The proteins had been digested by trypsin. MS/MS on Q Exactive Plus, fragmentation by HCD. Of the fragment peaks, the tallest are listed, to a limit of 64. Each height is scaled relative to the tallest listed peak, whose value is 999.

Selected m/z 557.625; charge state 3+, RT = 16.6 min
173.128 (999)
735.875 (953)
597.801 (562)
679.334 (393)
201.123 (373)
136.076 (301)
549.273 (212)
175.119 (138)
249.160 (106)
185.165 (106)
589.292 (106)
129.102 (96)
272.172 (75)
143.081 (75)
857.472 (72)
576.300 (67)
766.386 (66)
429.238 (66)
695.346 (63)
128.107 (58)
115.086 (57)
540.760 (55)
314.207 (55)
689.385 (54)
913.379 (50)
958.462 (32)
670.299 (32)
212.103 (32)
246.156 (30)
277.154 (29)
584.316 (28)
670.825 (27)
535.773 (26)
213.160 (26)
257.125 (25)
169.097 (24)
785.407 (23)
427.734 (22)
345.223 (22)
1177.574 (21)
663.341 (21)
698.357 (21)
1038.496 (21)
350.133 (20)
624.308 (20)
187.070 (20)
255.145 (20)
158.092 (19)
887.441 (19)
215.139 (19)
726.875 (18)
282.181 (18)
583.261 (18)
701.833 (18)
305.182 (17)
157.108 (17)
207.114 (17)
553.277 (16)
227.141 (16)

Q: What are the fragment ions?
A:
175.119	y1+
272.172	y2+
584.316	y5+
698.357	y6+
427.734	y7++
549.273	y9++
597.801	y10++
679.334	y11++
735.875	y12++
785.407	y13++
201.123	b2+
314.207	b3+
157.108	y1-H2O+
158.092	y1-NH3+
255.145	y2-NH3+
540.760	y9-NH3++
1177.574	y10-NH3+
589.292	y10-NH3++
670.825	y11-NH3++
726.875	y12-H2O++
173.128	a2+
185.165	int VI-CO
212.103	int PN
213.160	int VI
249.160	int IY-CO
277.154	int IY
136.076	immonium Y

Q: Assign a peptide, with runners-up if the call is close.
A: TVIYPNERNPQSPR [secure]

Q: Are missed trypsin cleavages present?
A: The chain stayed uncut after R8, which makes 1.

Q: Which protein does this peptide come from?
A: NADH-quinone oxidoreductase subunit I (nuoI, Q9A6Y4), residues 34 to 47.

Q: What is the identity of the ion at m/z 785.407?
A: At m/z 785.407: y13++, corresponding to the last 13 residues (VIYPNERNPQSPR), charge 2+.